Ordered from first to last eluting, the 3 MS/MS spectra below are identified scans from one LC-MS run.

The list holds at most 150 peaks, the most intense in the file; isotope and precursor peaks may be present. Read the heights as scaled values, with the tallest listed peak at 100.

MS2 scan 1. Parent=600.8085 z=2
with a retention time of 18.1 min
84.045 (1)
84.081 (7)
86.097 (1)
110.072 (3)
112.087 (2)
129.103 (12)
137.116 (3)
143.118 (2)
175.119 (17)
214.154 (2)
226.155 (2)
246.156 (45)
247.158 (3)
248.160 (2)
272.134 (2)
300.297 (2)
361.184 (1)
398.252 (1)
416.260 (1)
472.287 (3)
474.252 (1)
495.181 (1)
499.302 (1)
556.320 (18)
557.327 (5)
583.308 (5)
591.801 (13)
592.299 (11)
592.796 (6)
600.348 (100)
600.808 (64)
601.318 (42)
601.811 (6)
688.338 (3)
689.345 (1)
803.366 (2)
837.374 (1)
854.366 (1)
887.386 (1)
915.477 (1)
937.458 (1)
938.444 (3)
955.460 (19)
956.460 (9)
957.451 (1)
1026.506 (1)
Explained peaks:
ion	m/z
immonium Q-NH3	84.045
immonium L/I	86.097
immonium R-NH3	112.087
y1	175.119
a2	214.154
y2	246.156
y2 M+1	247.158
internal-RD	272.134
y3	361.184
b3	398.252
parent-H2O²⁺	591.801
parent-H2O²⁺ M+1	592.299
parent-H2O²⁺ M+2	592.796
parent²⁺	600.808
y6	688.338
y6 M+1	689.345
y7	803.366
b8-H2O	937.458
b8	955.460
b8 M+1	956.460
b9	1026.506
Proposed peptides:
  QLRDAQQDAR | confident
Precursor mass error: +1.5 ppm
Bond coverage: 5 of 9
Residues whose order the peaks leave open: Q1-R3, A5-Q7

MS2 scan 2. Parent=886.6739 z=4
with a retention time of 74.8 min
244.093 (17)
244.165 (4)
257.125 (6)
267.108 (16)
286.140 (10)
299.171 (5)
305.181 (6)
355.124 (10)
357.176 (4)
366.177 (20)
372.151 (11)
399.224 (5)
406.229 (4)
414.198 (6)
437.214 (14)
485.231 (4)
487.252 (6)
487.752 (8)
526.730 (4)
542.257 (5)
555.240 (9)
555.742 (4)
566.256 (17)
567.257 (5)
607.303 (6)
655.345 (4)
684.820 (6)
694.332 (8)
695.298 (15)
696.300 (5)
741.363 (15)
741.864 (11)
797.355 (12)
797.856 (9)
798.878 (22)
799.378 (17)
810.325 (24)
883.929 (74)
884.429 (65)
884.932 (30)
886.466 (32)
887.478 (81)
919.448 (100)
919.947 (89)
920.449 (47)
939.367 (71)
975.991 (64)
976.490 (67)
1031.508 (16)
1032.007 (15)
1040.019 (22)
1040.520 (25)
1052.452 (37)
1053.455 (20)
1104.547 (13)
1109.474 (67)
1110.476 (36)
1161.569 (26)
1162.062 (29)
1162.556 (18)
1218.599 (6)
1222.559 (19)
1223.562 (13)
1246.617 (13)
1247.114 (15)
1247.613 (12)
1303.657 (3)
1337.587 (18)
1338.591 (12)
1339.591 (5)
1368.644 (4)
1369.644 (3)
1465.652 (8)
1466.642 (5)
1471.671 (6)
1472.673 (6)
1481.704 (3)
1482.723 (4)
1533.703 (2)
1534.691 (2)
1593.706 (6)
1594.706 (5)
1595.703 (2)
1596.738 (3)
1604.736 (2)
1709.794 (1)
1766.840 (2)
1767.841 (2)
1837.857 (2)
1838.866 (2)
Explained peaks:
ion	m/z
internal-DQ	244.093
internal-QQ	257.125
b2	267.108
internal-GLD	286.140
y3	305.181
internal-LDQ	357.176
b3	366.177
internal-DQQ	372.151
internal-LGLD	399.224
y4	406.229
internal-GLDQ	414.198
b4	437.214
b9²⁺	526.730
b10²⁺	555.240
b10²⁺ M+1	555.742
b5	566.256
b5 M+1	567.257
y7	607.303
y14²⁺	684.820
y8	694.332
b6	695.298
b6 M+1	696.300
y15²⁺	741.363
y15²⁺ M+1	741.864
b14²⁺	797.355
b14²⁺ M+1	797.856
y16²⁺	798.878
y16²⁺ M+1	799.378
b7	810.325
y18²⁺	883.929
y18²⁺ M+1	884.429
y18²⁺ M+2	884.932
y19²⁺	919.448
y19²⁺ M+1	919.947
y19²⁺ M+2	920.449
b8	939.367
y20²⁺	975.991
y20²⁺ M+1	976.490
y21-NH3²⁺	1031.508
y21-NH3²⁺ M+1	1032.007
y21²⁺	1040.019
y21²⁺ M+1	1040.520
b9	1052.452
b9 M+1	1053.455
b10	1109.474
b10 M+1	1110.476
y23²⁺	1161.569
y23²⁺ M+1	1162.062
y23²⁺ M+2	1162.556
b11	1222.559
b11 M+1	1223.562
y25²⁺	1246.617
y25²⁺ M+1	1247.114
y25²⁺ M+2	1247.613
b12	1337.587
b12 M+1	1338.591
b12 M+2	1339.591
y14	1368.644
y14 M+1	1369.644
b13	1465.652
b14	1593.706
b14 M+1	1594.706
b14 M+2	1595.703
y16	1596.738
y18	1766.840
y18 M+1	1767.841
Proposed peptides:
  (ac)-SHVAEEDELGLDQQLAGLDLTSRDSQSGGSTASK | confident
Precursor mass error: +1.6 ppm
Bond coverage: 22 of 33
Residues whose order the peaks leave open: S1-H2, G17-L18, T21-Q26, G28-S30, A32-K34

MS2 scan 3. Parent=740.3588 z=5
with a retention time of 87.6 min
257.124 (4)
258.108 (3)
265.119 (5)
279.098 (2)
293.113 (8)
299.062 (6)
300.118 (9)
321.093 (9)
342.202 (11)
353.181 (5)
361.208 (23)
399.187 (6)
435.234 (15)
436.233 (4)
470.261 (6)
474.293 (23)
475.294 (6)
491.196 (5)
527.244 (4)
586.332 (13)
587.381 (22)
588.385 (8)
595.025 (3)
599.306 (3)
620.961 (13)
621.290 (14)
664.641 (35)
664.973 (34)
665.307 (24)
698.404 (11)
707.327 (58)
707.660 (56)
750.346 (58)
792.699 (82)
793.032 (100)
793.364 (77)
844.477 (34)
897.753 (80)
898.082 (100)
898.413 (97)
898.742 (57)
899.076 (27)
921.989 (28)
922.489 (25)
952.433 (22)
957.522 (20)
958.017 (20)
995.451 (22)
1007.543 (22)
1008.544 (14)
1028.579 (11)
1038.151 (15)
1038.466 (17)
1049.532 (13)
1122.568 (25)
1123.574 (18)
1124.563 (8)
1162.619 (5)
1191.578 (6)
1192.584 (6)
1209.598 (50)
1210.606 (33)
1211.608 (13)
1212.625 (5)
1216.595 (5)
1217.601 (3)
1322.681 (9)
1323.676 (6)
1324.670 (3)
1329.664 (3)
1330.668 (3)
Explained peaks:
ion	m/z
internal-QQ	257.124
internal-EQ	258.108
internal-YE-CO	265.119
internal-DY	279.098
internal-YE	293.113
internal-LLD	342.202
y3	361.208
internal-QLLD	470.261
y4	474.293
y4 M+1	475.294
y5	587.381
y5 M+1	588.385
b15³⁺	620.961
b15³⁺ M+1	621.290
b16³⁺	664.641
b16³⁺ M+1	664.973
b16³⁺ M+2	665.307
y6-NH3	698.404
b17³⁺	707.327
b17³⁺ M+1	707.660
b19³⁺	792.699
b19³⁺ M+1	793.032
b19³⁺ M+2	793.364
y7	844.477
b22³⁺	897.753
b22³⁺ M+1	898.082
b22³⁺ M+2	898.413
b22³⁺ M+3	898.742
y8	1007.543
y8 M+1	1008.544
y9	1122.568
y9 M+1	1123.574
y10-H2O	1191.578
y10-H2O M+1	1192.584
y10	1209.598
y10 M+1	1210.606
y10 M+2	1211.608
y11	1322.681
y11 M+1	1323.676
y11 M+2	1324.670
Proposed peptides:
  MLSDREREMAEIRDQMQQQLSDYEQLLDVK | probable
Precursor mass error: +0.8 ppm
Bond coverage: 11 of 29
Residues whose order the peaks leave open: M1-Q15, E24-Q25, D28-K30

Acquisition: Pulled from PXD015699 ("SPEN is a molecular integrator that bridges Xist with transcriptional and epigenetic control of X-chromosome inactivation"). Source species: Mus musculus. Experimental condition: material: nuclear extract; extract: GFP-trap immunoprecipitate. The peptides result from digestion with trypsin. Acquisition: HCD on Q Exactive HF-X.